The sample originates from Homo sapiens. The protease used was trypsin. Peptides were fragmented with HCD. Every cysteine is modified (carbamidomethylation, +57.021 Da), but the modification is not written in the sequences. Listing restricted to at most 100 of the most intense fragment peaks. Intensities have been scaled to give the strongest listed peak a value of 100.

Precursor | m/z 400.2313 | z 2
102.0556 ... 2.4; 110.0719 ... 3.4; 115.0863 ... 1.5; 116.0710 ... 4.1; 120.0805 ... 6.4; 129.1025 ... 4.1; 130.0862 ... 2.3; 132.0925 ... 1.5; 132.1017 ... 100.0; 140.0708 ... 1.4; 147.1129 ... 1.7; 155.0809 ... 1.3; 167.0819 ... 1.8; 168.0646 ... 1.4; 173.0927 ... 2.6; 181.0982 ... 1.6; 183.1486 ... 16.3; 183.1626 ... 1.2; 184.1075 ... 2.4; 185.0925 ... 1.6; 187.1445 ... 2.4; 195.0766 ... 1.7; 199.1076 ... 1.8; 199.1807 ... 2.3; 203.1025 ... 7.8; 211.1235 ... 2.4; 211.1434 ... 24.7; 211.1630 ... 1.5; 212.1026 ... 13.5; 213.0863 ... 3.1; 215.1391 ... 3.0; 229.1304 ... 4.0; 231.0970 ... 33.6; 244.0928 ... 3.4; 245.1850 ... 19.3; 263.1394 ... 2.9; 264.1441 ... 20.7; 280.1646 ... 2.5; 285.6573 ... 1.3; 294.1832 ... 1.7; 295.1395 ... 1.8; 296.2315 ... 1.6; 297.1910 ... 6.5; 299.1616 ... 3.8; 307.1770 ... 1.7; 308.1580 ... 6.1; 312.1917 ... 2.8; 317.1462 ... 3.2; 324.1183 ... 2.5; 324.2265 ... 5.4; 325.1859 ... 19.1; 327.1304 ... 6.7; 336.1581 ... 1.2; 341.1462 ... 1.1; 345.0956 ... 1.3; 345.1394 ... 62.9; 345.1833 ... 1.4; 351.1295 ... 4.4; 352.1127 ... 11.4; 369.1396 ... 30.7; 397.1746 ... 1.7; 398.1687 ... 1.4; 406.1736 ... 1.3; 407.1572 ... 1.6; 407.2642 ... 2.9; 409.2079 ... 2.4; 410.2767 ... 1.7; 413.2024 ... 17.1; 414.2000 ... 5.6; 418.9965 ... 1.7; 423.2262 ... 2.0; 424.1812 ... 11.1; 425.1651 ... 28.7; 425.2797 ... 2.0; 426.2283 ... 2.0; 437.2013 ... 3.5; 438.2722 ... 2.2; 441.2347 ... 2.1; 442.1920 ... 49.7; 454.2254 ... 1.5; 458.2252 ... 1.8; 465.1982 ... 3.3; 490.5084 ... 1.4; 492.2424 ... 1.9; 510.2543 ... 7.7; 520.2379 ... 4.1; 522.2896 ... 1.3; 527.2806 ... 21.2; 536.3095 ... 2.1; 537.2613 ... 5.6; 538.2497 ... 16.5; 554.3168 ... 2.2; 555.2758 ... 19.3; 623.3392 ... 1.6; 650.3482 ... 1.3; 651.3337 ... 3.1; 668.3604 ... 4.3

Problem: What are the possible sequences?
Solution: TENPLIL
Confidence in the match: fairly high

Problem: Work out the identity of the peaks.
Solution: E immonium at 102.0556; y1 at 132.1017; int(PL-CO) at 183.1486; int(NP-CO) at 184.1075; a2 at 203.1025; int(PL) at 211.1434; int(NP) at 212.1026; b2-H2O at 213.0863; b2 at 231.0970; int(EN) at 244.0928; y2 at 245.1850; a3 at 317.1462; int(PLI) at 324.2265; int(NPL) at 325.1859; b3-H2O at 327.1304; int(ENP) at 341.1462; b3 at 345.1394; a4 at 414.2000; b4-H2O at 424.1812; b4-NH3 at 425.1651; int(NPLI) at 438.2722; b4 at 442.1920; int(ENPL) at 454.2254; a5 at 527.2806; b5-H2O at 537.2613; b5-NH3 at 538.2497; b5 at 555.2758; b6-H2O at 650.3482; b6-NH3 at 651.3337; b6 at 668.3604

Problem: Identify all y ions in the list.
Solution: y1 and y2.

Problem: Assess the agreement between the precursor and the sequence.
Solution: The error is -0.8 ppm, given a calculated m/z of 400.2316.

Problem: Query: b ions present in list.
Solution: b2, b3, b4, b5 and b6.

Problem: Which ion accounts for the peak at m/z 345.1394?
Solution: m/z 345.1394 is assigned as b3, that is, the first 3 residues (TEN), charge 1+.